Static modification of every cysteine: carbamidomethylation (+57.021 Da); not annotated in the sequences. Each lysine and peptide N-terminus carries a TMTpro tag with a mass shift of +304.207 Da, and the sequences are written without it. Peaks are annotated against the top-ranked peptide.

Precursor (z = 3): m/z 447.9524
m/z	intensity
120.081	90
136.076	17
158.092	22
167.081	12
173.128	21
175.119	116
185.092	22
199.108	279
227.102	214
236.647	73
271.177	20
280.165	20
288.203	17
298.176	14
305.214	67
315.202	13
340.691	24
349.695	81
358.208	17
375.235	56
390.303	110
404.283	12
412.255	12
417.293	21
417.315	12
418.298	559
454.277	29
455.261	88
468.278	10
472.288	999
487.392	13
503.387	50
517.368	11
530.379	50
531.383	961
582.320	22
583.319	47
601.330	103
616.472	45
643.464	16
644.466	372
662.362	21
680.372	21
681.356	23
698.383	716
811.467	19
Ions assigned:
mz,ion
175.119,y1+ +R
288.203,y2+ +I
375.235,y3+ +S
472.288,y4+ +P
236.647,y4++
601.330,y5+ +E
698.383,y6+ +P
349.695,y6++
811.467,y7+ +L
418.298,b1+ +I
531.383,b2+ +L
644.466,b3+ +L
158.092,y1-NH3+
271.177,y2-NH3+
358.208,y3-NH3+
454.277,y4-H2O+
455.261,y4-NH3+
583.319,y5-H2O+
680.372,y6-H2O+
681.356,y6-NH3+
340.691,y6-H2O++
390.303,a1+
503.387,a2+
616.472,a3+
167.081,PS-H2O internal
185.092,PS internal
199.108,PE-CO internal
227.102,PE internal
280.165,PSI-H2O internal
298.176,PSI internal
305.214,tag ion
ID: ILLPEPSIR - near certain, 99%
Mods: only the fixed ones
Formula: C56[13C]7H109N13[15N]2O16
Monoisotopic mass: 1340.8352 Da
Bond coverage: 8 of 8
Protein's organism: Mus musculus
Order not shown by the fragments: none

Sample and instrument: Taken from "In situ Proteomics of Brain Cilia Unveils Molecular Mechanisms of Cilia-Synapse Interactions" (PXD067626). Biological source: Mus musculus. Protease used: trypsin. Fragmentation method: HCD.